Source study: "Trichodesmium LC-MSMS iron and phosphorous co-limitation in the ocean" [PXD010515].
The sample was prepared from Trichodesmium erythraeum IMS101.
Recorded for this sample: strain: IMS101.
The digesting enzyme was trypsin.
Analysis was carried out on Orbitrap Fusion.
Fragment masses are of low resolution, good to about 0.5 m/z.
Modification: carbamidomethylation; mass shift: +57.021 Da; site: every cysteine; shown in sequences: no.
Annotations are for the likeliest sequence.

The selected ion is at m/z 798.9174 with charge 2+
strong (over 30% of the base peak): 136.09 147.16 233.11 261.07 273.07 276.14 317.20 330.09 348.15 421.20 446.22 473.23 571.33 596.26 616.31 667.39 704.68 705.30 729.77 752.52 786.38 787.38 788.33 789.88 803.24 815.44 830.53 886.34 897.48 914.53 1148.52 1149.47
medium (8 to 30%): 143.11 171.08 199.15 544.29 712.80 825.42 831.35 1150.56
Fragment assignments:
147.16 y1
317.20 y3
446.22 y4
616.31 y6
786.38 y8
914.53 y9
1148.52 y11
705.30 y13++
171.08 b2-H2O
421.20 a4
789.88 precursor-H2O++
136.09 Imm-Y
1149.47 y11 13C
Candidates:
- TSPYSFQGLGIEGLK, probability 99%
Calculated monoisotopic mass: 1595.8195 Da; Cleavages seen: 8 of 14; Protein's organism: Trichodesmium erythraeum; Measured neutral mass: 1595.820 Da; Order not shown by the fragments: T1-S2, P3-Y4, S5-F6, G8-L9, G10-I11, G13-L14